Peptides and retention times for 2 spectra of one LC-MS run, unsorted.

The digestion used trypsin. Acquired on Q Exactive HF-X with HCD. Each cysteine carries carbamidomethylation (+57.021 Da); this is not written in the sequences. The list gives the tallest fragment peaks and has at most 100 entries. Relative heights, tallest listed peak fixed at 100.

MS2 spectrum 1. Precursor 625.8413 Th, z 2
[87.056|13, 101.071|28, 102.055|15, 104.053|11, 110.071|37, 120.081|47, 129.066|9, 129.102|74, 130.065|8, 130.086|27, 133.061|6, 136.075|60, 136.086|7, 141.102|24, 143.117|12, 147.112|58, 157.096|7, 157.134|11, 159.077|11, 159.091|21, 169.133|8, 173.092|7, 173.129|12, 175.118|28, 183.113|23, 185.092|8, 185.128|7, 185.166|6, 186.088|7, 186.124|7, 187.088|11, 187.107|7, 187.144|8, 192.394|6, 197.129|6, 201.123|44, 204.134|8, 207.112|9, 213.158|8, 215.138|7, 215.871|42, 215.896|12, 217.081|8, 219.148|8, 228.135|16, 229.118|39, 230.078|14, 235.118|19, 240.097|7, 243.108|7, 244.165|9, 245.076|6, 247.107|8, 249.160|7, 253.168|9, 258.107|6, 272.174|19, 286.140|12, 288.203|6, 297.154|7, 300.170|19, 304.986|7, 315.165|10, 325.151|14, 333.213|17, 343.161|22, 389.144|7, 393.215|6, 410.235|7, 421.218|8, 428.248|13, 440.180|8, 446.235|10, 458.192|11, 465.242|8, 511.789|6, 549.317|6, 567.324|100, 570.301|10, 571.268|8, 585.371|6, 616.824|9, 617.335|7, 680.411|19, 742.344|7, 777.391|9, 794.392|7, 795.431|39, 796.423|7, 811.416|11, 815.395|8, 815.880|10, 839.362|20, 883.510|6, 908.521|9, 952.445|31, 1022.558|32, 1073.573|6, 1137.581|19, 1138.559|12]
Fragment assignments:
147.112  y1 +K
333.213  y3 +SV
567.324  y5 +PH
680.411  y6 +I
795.431  y7 +D
908.521  y8 +L
1022.558  y10 +GG
511.789  y10^2+
1137.581  y11 +D
229.118  b2 +LD
286.140  b3 +G
343.161  b4 +G
571.268  b6 +LD
129.102  y1-18
130.086  y1-17
549.317  y5-18
325.151  b4-18
201.123  a2
315.165  a4
616.824  prec-18^2+
617.335  prec-17^2+
228.135  internal-GGL
230.078  internal-DGG
421.218  internal-PHSV
110.071  immonium H
Match: LDGGLDIPHSVK (prob. 99%)
tR = 57.3 min

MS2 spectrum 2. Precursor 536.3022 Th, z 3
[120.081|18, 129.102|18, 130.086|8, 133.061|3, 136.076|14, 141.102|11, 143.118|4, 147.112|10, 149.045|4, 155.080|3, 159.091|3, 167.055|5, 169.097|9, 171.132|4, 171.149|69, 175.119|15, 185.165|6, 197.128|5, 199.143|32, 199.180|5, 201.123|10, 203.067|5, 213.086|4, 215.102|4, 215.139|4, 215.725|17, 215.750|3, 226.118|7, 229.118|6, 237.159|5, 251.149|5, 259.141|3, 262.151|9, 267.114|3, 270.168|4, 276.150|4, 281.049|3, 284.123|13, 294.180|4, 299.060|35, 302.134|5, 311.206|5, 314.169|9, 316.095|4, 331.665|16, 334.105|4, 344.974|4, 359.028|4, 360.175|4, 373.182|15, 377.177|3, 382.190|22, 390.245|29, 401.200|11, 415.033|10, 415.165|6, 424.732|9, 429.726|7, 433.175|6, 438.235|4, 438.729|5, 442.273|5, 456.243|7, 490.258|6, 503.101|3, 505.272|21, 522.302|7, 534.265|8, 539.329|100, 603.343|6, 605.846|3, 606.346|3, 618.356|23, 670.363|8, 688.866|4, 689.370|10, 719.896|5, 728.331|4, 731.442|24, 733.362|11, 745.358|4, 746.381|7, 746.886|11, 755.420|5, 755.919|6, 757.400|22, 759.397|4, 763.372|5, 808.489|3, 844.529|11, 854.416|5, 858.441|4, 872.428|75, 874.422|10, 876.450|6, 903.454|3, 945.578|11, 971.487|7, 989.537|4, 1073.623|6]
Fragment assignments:
147.112  y1 +K
390.245  y3 +SR
505.272  y4 +D
618.356  y5 +I
731.442  y6 +L
844.529  y7 +L
945.578  y8 +T
1073.623  y9 +Q
605.846  y10^2+ +H
719.896  y12^2+ +DL
755.420  y13^2+ +A
169.097  b2 +PA
284.123  b3 +D
534.265  b5 +LH
331.665  b6^2+ +Q
763.372  b7 +T
382.190  b7^2+
876.450  b8 +L
438.729  b8^2+
989.537  b9 +L
129.102  y1-18
130.086  y1-17
745.358  b7-18
373.182  b7-18^2+
858.441  b8-18
429.726  b8-18^2+
141.102  a2
606.346  y10^2+ 13C
755.919  y13^2+ 13C
Match: PADLHQTLLIDSRK (prob. 99%)
tR = 51.3 min